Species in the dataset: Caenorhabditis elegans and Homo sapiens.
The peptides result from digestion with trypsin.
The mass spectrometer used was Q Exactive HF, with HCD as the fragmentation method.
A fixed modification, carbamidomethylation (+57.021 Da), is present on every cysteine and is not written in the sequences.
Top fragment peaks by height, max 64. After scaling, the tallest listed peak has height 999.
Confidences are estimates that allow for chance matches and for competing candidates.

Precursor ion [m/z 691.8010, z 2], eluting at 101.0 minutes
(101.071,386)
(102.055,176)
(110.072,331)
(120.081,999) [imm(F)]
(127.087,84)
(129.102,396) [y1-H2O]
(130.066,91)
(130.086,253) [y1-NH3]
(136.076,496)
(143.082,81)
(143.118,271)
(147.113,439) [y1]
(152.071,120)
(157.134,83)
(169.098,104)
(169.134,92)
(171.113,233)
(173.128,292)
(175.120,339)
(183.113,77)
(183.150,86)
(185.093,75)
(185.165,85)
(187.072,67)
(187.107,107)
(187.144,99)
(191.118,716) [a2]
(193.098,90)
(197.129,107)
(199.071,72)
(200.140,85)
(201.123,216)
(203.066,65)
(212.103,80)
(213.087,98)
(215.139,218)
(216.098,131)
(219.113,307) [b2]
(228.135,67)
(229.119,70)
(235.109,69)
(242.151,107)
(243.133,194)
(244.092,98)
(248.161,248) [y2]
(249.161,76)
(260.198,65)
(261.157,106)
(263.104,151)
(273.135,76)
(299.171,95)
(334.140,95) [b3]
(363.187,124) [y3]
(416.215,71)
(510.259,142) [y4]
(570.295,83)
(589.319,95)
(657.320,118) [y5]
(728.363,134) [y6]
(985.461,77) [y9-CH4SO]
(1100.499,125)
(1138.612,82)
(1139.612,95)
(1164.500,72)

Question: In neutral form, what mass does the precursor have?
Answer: The neutral mass is 1381.587 Da, from (m/z − 1.00728) × 2.

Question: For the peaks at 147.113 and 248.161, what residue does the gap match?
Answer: The spacing of 101.048 matches threonine (T), whose residue mass is 101.048.

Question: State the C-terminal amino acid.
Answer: Lysine, i.e. K.

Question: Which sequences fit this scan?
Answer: AFDSSM[Oxidation]AFFDTK, high, 99%

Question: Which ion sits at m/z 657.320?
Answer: The identity of the m/z 657.320 peak is y5: the last 5 residues (FFDTK), charge 1+.